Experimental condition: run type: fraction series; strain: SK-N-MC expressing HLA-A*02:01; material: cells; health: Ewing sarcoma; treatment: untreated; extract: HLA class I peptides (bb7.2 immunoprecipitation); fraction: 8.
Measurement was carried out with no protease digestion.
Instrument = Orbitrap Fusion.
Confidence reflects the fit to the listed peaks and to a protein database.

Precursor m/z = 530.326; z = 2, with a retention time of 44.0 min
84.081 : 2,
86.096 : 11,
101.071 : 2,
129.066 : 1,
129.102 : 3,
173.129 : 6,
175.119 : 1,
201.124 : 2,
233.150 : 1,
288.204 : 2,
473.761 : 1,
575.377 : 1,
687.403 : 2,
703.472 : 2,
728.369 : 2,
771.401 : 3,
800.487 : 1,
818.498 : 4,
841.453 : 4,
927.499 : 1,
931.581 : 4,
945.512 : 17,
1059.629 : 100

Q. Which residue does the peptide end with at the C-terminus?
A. Leucine or isoleucine (L/I)

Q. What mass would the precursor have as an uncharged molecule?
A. From (m/z − 1.00728) × 2 we get 1058.637 Da.

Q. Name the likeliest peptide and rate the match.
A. GAIDKKLTTL (prob. 99%)

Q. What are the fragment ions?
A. [(86.096, "immonium L/I"), (818.498, "y7"), (931.581, "y8"), (101.071, "a2"), (84.081, "immonium K-NH3"), (703.472, "y6"), (233.150, "y2"), (800.487, "y7-H2O"), (129.066, "b2"), (575.377, "y5")]

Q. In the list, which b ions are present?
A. b2.

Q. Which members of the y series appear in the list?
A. y2, y5, y6, y7 and y8.

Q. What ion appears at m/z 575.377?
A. m/z 575.377 is labelled y5, which refers to the last 5 residues (KLTTL), charge 1+.